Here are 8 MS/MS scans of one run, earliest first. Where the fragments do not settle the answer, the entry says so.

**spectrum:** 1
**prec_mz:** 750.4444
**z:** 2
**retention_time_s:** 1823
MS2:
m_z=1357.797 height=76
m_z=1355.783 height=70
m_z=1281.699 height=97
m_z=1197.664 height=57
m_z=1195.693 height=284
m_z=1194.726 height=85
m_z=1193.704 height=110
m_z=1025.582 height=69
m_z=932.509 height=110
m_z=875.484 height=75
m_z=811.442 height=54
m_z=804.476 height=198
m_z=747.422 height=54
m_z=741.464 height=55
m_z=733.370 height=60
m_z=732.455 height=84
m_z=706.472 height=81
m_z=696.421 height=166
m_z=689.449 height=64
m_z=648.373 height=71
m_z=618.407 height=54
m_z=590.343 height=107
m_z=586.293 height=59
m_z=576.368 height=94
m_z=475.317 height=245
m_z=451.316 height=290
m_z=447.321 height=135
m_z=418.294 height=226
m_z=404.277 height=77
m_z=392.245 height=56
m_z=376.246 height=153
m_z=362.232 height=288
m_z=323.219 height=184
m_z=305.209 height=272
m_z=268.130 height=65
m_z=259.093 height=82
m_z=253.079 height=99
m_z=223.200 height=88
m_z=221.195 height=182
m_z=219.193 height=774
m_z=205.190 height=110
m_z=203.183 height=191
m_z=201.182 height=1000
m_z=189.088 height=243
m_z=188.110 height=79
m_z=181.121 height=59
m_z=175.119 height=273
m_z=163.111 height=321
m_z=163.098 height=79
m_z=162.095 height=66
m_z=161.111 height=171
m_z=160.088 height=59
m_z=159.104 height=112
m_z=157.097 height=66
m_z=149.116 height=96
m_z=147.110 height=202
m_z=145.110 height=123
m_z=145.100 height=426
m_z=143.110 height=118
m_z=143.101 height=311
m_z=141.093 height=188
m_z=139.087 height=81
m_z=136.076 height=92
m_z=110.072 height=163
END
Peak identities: 305.209 tag ion | 362.232 b1 | 447.321 a2 | 451.316 y1 | 475.317 b2 | 576.368 b3 | 689.449 b4 | 696.421 y4 | 804.476 b5 | 811.442 y5 | 1025.582 y7
Likeliest peptide: [iTRAQ8plex]-GLTLDGSTK[iTRAQ8plex] - near certain
Calculated mass: 1498.8816 Da | Precursor error: -4.9 ppm | Intensity explained: 19% | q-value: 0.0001 | Peptide ends: one end was not made by the enzyme | Residues whose order the peaks leave open: G6-T8

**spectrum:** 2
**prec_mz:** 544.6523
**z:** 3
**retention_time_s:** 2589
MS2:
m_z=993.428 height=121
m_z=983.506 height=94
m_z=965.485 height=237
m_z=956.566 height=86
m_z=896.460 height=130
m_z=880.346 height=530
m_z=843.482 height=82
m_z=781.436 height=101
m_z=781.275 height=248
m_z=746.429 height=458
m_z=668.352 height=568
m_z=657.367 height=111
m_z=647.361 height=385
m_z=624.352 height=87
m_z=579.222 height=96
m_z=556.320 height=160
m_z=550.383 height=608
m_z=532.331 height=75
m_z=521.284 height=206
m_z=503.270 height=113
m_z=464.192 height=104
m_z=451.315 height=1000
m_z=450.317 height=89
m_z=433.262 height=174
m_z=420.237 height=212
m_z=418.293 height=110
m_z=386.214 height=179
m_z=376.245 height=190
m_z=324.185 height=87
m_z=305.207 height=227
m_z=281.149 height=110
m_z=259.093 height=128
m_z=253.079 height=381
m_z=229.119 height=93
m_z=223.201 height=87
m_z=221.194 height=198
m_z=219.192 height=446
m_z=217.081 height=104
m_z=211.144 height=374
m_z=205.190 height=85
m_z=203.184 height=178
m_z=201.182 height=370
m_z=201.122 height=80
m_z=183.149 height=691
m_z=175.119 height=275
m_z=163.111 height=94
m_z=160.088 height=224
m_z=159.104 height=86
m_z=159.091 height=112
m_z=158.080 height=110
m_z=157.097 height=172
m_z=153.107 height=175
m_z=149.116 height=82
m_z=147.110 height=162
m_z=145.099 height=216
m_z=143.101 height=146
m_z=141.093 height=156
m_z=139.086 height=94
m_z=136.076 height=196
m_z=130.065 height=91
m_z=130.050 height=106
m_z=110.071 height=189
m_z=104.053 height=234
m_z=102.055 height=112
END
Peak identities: 420.237 b1 | 451.315 y1 | 503.270 b2-H2O | 521.284 b2 | 550.383 y2 | 668.352 b3 | 781.436 b4 | 896.460 b5 | 965.485 b6-H2O
Likeliest peptide: [iTRAQ8plex]-DTFIN[Deamidated]SVVK[iTRAQ8plex] - near certain
Calculated mass: 1630.9391 Da | Precursor error: -2.5 ppm | Intensity explained: 24% | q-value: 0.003 | Residues whose order the peaks leave open: S6-V7

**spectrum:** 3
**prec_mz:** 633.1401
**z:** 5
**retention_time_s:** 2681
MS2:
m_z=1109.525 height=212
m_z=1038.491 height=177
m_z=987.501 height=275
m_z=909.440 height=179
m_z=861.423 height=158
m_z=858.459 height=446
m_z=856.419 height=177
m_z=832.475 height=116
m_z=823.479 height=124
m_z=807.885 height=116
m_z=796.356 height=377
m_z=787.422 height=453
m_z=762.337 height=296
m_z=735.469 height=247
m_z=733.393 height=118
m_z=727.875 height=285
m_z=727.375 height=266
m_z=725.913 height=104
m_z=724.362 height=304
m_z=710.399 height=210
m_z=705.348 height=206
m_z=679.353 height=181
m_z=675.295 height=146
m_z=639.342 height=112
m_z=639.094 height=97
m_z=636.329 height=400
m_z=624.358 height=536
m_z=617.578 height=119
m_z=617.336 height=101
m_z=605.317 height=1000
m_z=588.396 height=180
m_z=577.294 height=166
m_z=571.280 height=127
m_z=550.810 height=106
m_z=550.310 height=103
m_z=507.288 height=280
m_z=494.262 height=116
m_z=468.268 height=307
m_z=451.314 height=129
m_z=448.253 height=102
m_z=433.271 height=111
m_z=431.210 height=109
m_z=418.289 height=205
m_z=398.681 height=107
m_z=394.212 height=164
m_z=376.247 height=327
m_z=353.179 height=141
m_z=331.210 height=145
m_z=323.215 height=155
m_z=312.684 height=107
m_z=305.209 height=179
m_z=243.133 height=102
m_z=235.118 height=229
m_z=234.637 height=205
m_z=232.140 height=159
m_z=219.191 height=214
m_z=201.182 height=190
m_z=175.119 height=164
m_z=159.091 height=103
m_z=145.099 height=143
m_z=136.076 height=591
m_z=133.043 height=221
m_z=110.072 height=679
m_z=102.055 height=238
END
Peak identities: 102.055 imm E | 110.072 imm H | 136.076 imm Y | 175.119 y1 | 431.210 y7++ | 433.271 b1 | 448.253 y4 | 577.294 y5 | 724.362 y6 | 727.375 y13++ | 727.875 y13++ isotope | 861.423 y7 | 909.440 b6-NH3
Likeliest peptide: [iTRAQ8plex]-QSDPHGK[iTRAQ8plex]YALPPGVLEHFETATR selected as M+3 - very likely
Calculated mass: 3157.6770 Da | Intensity explained: 24% | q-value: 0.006 | Residues whose order the peaks leave open: S2-L10, P11-E16, T20-T22

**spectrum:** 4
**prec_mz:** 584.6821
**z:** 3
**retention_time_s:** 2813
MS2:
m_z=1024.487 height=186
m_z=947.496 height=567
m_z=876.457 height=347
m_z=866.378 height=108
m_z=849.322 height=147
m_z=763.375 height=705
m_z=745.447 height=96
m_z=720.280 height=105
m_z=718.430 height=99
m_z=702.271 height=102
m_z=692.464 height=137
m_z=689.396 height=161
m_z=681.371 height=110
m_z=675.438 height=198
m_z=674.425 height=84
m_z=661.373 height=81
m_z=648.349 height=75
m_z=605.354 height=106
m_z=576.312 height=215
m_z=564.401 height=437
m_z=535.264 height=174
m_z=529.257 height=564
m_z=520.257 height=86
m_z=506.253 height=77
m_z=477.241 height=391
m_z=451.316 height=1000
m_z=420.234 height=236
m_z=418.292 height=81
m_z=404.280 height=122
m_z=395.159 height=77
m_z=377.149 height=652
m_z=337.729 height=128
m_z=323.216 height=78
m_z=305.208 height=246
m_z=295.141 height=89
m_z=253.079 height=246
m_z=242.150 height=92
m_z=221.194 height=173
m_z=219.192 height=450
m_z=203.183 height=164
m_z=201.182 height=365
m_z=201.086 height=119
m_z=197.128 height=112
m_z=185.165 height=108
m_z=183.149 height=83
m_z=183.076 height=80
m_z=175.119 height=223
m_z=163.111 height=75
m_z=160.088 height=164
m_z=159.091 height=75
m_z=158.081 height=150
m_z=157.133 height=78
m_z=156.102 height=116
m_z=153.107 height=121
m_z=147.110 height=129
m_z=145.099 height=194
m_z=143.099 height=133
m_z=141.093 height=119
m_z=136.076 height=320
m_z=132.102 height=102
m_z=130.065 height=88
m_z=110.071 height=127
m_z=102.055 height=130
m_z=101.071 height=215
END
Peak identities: 101.071 imm Q | 420.234 b1 | 451.316 y1 | 535.264 b2 | 564.401 y2 | 648.349 b3 | 675.438 y3-NH3 | 692.464 y3 | 763.375 b4 | 876.457 b5 | 947.496 b6
Likeliest peptide: [iTRAQ8plex]-N[Deamidated]DLDLAIQLK[iTRAQ8plex] - near certain
Calculated mass: 1751.0290 Da | Precursor error: -2.6 ppm | Intensity explained: 32% | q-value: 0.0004 | Residues whose order the peaks leave open: none

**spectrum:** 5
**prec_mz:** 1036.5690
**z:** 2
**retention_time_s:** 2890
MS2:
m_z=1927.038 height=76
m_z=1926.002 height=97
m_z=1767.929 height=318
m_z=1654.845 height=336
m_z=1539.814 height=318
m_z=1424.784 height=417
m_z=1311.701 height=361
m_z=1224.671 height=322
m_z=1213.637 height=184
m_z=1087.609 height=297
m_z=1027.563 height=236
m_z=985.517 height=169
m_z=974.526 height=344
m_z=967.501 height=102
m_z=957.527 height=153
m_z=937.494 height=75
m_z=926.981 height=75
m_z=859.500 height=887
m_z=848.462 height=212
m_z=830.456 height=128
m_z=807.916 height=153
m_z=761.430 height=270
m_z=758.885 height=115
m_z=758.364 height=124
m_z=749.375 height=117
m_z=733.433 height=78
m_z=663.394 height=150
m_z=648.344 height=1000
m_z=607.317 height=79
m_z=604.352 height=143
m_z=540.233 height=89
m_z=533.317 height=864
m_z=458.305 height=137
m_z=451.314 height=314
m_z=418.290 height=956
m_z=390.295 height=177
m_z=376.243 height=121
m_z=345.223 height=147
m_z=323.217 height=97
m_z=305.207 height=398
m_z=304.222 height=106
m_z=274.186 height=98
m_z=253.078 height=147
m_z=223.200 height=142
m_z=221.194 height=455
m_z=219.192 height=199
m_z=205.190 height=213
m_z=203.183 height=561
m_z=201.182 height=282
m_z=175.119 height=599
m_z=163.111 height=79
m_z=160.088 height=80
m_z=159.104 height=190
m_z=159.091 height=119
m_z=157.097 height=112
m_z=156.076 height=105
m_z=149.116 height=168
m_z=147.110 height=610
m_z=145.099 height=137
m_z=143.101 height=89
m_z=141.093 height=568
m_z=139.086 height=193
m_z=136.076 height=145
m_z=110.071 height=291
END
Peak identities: 110.071 imm H | 175.119 y1 | 274.186 y2 | 345.223 y3 | 390.295 a1 | 418.290 b1 | 458.305 y4 | 533.317 b2 | 607.317 b8++ | 648.344 b3 | 733.433 a4 | 749.375 b11-H2O++ | 761.430 b4 | 807.916 b12++ | 830.456 b5-H2O | 848.462 b5 | 859.500 y8 | 957.527 a6 | 967.501 b6-H2O | 974.526 y9 | 985.517 b6 | 1027.563 parent-H2O++ | 1087.609 y10 | 1213.637 b8 | 1224.671 y11 | 1311.701 y12 | 1424.784 y13 | 1539.814 y14 | 1654.845 y15
Likeliest peptide: [iTRAQ8plex]-IDDLSHLDTSNVLAVR - near certain
Calculated mass: 2071.1216 Da | Precursor error: +0.9 ppm | Intensity explained: 58% | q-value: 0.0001 | Peptide ends: one end was not made by the enzyme | Residues whose order the peaks leave open: T9-V12

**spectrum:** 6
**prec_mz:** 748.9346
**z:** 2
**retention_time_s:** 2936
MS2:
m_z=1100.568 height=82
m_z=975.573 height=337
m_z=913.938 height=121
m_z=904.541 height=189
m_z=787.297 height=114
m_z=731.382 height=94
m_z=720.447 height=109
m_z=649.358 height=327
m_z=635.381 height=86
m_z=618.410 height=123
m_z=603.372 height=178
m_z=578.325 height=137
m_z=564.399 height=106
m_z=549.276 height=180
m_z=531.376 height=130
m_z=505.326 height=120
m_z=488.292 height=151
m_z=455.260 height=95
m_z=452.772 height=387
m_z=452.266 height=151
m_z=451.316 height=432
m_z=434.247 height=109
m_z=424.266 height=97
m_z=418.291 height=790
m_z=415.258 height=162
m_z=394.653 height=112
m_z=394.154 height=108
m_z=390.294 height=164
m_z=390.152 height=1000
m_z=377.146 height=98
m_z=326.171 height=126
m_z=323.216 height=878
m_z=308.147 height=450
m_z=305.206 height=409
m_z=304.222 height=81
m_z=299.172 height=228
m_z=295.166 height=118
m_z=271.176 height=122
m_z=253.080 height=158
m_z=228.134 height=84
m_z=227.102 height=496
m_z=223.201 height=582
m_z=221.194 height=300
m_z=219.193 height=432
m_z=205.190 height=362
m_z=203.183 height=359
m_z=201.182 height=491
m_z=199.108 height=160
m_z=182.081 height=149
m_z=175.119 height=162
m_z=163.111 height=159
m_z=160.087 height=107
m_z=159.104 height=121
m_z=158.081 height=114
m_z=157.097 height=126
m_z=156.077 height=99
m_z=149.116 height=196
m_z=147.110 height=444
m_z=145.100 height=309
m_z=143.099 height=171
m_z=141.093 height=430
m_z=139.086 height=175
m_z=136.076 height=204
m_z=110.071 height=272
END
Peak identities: 136.076 imm Y | 182.081 y1 | 295.166 y2 | 505.326 b2 | 618.410 b3 | 904.541 b7 | 975.573 b8
Likeliest peptide: [iTRAQ8plex]-TVIGTAGAVGALY - likely

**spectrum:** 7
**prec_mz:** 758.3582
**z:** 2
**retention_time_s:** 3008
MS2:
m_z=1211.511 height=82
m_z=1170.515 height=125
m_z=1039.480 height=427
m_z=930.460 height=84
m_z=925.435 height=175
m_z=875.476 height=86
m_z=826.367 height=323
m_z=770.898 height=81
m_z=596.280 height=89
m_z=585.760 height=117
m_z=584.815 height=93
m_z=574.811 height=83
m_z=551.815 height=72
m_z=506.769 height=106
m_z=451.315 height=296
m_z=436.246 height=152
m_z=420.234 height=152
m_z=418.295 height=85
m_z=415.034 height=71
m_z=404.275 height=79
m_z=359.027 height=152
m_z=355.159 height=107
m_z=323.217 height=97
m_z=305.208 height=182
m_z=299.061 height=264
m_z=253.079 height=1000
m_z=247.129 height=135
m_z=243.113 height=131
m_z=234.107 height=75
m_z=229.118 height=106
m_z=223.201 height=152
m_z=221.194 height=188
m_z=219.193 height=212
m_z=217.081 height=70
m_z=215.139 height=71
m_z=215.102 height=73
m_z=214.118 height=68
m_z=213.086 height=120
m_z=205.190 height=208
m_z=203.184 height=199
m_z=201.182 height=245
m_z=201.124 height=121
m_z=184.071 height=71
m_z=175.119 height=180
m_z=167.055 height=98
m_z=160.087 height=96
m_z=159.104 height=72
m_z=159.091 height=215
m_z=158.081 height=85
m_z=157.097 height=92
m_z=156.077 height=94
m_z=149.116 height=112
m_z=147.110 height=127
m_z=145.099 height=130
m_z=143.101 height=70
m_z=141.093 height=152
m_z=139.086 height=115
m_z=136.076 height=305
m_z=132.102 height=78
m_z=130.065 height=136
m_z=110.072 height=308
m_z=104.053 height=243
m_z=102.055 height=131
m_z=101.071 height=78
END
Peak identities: 102.055 imm E | 104.053 imm M | 132.102 y1 | 229.118 y2-H2O | 247.129 y2 | 305.208 tag ion | 436.246 b1 | 596.280 b2 | 826.367 b4 | 925.435 b5 | 1039.480 b6 | 1170.515 b7
Likeliest peptide: [iTRAQ8plex]-MC[Carbamidomethyl]TEVNMVDL - near certain
Calculated mass: 1514.7086 Da | Precursor error: -4.4 ppm | Intensity explained: 22% | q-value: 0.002 | Peptide ends: one end was not made by the enzyme | Residues whose order the peaks leave open: T3-E4

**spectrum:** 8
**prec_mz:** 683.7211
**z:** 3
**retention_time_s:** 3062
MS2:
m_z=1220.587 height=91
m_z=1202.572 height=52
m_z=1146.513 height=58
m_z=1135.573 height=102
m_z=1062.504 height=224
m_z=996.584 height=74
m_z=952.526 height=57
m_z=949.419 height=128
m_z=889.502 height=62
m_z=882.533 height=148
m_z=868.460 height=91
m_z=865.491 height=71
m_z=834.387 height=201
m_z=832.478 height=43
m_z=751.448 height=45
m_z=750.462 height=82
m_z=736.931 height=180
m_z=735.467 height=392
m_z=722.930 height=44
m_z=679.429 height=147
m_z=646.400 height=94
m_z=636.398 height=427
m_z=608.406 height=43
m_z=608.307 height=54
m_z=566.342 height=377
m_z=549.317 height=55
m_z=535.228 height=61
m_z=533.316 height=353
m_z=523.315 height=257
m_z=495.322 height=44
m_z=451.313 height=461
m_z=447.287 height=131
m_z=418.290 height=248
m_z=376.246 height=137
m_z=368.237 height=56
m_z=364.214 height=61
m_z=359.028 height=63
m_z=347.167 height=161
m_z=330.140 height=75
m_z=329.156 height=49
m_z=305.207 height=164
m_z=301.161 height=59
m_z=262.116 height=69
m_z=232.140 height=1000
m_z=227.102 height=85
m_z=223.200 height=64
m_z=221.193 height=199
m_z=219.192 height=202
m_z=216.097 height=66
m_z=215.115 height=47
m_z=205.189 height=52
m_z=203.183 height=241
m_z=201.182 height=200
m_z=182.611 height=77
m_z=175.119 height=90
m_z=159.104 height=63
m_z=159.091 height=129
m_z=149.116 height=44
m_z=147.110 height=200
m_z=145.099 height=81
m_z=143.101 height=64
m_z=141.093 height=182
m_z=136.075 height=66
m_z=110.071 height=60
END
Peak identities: 376.246 b1 | 451.313 y1 | 495.322 a2 | 523.315 b2 | 549.317 y2-NH3 | 566.342 y2 | 608.406 a3 | 636.398 b3 | 679.429 y3 | 735.467 b4 | 750.462 y4 | 865.491 y5 | 882.533 b5 | 952.526 y6 | 996.584 b6
Likeliest peptide: [iTRAQ8plex]-AFIVFNTSDAIDK[iTRAQ8plex] - near certain
Calculated mass: 2048.1404 Da | Precursor error: +0.5 ppm | Intensity explained: 31% | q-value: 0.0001 | Peptide ends: one end was not made by the enzyme | Residues whose order the peaks leave open: none

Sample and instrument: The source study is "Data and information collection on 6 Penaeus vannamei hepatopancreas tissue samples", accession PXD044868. Sample origin: Penaeus vannamei. Experimental condition: material: hepatopancreas; treatment: white spot syndrome virus infection; time: 12 h post infection. Proteolysis was carried out with trypsin. Instrument used: Q Exactive HF.